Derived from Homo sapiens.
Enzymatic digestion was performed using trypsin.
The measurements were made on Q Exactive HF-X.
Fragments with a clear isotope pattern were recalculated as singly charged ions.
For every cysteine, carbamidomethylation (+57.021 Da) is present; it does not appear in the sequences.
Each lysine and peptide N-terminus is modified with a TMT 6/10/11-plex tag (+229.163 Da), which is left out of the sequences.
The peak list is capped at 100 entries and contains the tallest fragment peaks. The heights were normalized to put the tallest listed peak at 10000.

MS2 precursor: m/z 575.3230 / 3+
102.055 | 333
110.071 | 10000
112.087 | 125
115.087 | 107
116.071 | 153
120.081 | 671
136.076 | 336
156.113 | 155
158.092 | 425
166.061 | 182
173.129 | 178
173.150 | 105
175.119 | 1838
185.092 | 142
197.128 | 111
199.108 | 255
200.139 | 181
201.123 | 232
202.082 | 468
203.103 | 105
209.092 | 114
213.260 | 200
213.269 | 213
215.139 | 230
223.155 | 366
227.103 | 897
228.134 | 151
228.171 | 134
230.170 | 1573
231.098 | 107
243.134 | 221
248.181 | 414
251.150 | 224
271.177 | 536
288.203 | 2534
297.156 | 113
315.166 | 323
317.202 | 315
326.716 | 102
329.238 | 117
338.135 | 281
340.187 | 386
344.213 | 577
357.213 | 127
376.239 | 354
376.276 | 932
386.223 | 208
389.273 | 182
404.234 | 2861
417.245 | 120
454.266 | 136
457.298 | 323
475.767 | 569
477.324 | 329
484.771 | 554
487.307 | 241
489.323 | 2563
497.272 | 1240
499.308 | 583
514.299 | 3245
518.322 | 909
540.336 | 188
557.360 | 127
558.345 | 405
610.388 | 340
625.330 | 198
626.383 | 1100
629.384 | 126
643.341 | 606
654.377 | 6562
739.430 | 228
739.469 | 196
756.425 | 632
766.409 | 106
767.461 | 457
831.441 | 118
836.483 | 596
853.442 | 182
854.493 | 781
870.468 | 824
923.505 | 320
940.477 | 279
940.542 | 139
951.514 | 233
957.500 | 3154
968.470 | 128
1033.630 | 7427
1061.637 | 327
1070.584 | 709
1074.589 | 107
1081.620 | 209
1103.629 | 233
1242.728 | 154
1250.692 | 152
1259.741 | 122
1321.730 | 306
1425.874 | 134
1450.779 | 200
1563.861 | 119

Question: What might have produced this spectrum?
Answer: SSIHISNLEPELR (near certain)

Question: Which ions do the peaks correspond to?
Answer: 102.055 E immonium, 110.071 H immonium, 112.087 R-NH3 immonium, 158.092 y1-NH3, 173.129 int(SI-CO), 175.119 y1, 199.108 int(EP-CO), 200.139 int(NL-CO), 201.123 int(SI), 202.082 int(SN), 209.092 int(EP-H2O), 215.139 int(LE-CO), 223.155 int(IH-CO), 227.103 int(EP), 228.134 int(NL), 230.170 tag ion, 243.134 int(LE), 251.150 int(IH), 271.177 y2-NH3, 288.203 y2, 297.156 int(ISN-H2O), 315.166 int(ISN), 317.202 b1, 340.187 int(LEP), 376.239 a2, 386.223 b2-H2O, 404.234 b2, 417.245 y3, 475.767 b7-H2O++, 484.771 b7++, 489.323 a3, 497.272 y4-NH3, 499.308 b3-H2O, 514.299 y4, 625.330 y5-H2O, 626.383 a4, 643.341 y5, 654.377 b4, 739.469 a5, 756.425 y6, 767.461 b5, 836.483 b6-H2O, 853.442 y7-NH3, 854.493 b6, 870.468 y7, 940.477 y8-NH3, 951.514 b7-NH3, 957.500 y8, 1070.584 y9, 1081.620 b8

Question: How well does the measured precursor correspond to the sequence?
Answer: By calculation the m/z is 575.3229, which means an error of +0.3 ppm.